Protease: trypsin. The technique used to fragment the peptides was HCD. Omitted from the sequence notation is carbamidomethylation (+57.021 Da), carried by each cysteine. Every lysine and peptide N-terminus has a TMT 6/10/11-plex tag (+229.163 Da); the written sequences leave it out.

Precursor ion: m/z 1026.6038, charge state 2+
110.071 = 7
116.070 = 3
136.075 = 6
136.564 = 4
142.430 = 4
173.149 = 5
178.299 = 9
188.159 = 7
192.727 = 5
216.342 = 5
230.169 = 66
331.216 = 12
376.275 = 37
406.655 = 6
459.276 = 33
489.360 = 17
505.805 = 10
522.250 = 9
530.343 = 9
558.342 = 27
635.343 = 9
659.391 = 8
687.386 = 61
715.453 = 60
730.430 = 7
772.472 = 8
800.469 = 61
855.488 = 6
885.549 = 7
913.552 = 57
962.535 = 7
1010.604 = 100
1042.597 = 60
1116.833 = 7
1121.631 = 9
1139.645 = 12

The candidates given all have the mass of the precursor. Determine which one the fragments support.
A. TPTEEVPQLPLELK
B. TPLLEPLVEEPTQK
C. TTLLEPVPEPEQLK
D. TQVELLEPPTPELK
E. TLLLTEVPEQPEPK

Best fit: D

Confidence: very high
Labelled peaks: cleaved tag at 230.169; b1 at 331.216; y1 at 376.275; b2 at 459.276; y2 at 489.360; y7^2 at 505.805; a3 at 530.343; b3 at 558.342; a4 at 659.391; b4 at 687.386; y4 at 715.453; a5 at 772.472; b5 at 800.469; b6 at 913.552; y7 at 1010.604; b7 at 1042.597; b8-H2O at 1121.631; b8 at 1139.645